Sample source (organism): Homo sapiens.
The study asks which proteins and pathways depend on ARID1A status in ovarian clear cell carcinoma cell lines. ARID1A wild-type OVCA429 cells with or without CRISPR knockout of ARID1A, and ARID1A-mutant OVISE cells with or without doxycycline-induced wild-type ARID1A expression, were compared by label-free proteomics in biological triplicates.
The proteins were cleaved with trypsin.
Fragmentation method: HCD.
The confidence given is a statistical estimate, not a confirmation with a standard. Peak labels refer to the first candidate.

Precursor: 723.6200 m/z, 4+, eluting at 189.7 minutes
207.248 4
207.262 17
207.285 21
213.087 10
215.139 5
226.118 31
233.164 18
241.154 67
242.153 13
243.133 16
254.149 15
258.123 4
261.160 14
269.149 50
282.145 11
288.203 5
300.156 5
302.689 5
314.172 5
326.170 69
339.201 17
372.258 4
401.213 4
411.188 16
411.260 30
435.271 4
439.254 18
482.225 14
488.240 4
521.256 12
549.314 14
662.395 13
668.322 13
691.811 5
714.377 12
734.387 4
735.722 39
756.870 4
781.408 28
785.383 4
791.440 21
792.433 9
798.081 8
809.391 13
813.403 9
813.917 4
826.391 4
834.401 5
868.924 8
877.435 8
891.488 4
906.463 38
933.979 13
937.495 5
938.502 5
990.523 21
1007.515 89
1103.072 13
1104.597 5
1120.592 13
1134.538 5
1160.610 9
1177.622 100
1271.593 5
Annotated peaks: 401.21 y3 | 488.24 y4 | 809.39 y7 | 1134.54 y10 | 1271.59 y11 | 756.87 y13 2+ | 813.40 y14 2+ | 877.44 y15 2+ | 933.98 y16 2+ | 990.52 y17 2+ | 1103.07 y19 2+ | 735.72 y19 3+ | 300.16 b3 | 691.81 y12-NH3 2+ | 868.92 y15-NH3 2+ | 282.15 b3-H2O | 411.19 b4-H2O | 482.23 b5-H2O
Likeliest peptide: EGLEAWPQLLQLLQHSTHSPHSPER at M+1
Match confidence: fairly high, 90%
Modifications: none
Chemical formula: C128H196N38O39
From protein: Importin-4 (IPO4, Q8TEX9)
Organism: Homo sapiens
Measured neutral mass: 2890.451 Da (M+1 peak)
Order not shown by the fragments: E1-L3, E4-W6, P7-Q8, L13-Q14, S16-H18, S19-H21, P23-R25